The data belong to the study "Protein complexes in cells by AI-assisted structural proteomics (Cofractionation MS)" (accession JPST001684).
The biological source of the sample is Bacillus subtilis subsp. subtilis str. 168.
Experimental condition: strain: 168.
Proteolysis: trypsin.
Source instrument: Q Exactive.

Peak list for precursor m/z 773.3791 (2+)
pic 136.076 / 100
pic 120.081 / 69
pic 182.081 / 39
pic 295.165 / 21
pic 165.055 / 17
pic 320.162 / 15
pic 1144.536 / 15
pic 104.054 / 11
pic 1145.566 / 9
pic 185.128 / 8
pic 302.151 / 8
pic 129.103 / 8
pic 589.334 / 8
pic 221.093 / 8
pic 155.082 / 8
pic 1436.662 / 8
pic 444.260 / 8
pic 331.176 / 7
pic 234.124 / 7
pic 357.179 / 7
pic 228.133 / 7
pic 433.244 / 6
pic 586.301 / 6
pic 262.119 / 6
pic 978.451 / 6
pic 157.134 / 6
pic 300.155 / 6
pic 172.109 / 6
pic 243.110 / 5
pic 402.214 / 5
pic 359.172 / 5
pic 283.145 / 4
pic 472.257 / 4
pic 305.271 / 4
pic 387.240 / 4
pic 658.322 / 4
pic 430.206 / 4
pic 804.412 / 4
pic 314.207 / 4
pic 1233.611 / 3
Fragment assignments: [(182.081, "y1"), (295.165, "y2"), (221.093, "b2"), (320.162, "b3"), (433.244, "b4"), (589.334, "b6"), (978.451, "b9"), (302.151, "b3-H2O"), (472.257, "b5-H2O"), (157.134, "int(AL-CO)"), (185.128, "int(AL)"), (104.054, "imm. M"), (136.076, "imm. Y")]
Call: YGVLGVEMETTALY
Confidence: 99%
Modified residues: none; Precursor error: +0.3 ppm; Organism: Bacillus subtilis; Specificity: one end was not made by the enzyme; Stretches of unproven order: Y1-G2, G5-V6, E7-E9, T10-A12